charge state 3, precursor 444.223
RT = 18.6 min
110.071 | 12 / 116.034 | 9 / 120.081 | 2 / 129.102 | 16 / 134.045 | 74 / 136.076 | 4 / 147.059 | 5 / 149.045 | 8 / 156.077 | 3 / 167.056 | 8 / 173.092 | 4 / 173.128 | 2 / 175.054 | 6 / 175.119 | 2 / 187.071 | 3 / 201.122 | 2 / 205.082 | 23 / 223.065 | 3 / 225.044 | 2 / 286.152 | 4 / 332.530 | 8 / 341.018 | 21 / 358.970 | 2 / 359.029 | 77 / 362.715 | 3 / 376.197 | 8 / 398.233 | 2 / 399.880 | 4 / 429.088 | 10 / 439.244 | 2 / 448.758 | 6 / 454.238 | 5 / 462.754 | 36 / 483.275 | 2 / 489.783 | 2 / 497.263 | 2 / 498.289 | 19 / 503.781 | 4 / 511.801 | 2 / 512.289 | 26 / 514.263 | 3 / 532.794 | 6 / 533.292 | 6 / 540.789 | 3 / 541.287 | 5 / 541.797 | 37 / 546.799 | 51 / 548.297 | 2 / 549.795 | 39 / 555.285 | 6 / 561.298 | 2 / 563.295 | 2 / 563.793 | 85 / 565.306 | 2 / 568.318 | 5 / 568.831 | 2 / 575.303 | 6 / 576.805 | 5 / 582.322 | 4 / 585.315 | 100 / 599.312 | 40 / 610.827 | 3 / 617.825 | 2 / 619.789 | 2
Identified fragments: y1+ (134.05) | y2+ (205.08) | b2+ (286.15) | b5+ (568.32) | b6++ (362.72) | b7++ (398.23) | b8++ (462.75) | b9++ (512.29) | b10++ (563.79) | b11++ (599.31) | y1-H2O+ (116.03) | y2-H2O+ (187.07) | b4-NH3+ (454.24) | b9-NH3++ (503.78) | b10-NH3++ (555.29)
Best hit: [Acetyl]-SRKGPRAEVCAD
Est. probability: 99%
Formula: C53H91N19O19S | Theoretical neutral mass: 1329.6459 Da | Explained intensity: 38% | Cleavages seen: 8 of 11 | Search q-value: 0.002 | Measured neutral mass: 1329.647 Da

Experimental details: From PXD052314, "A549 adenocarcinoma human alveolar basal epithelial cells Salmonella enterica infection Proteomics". Species in the dataset: Escherichia coli and Homo sapiens. A549 cells infected with Salmonella enterica; MAPP proteasome-peptide isolation, proteasome pull-down and whole-cell extract; trypsin digestion for shotgun; label-free LC-MS/MS on Orbitrap Exploris 480. Recorded for this sample: strain: A549; material: cells. The peptides went into the measurement without being digested by a protease. The instrument in this experiment was Orbitrap Exploris 480; ions were fragmented by HCD.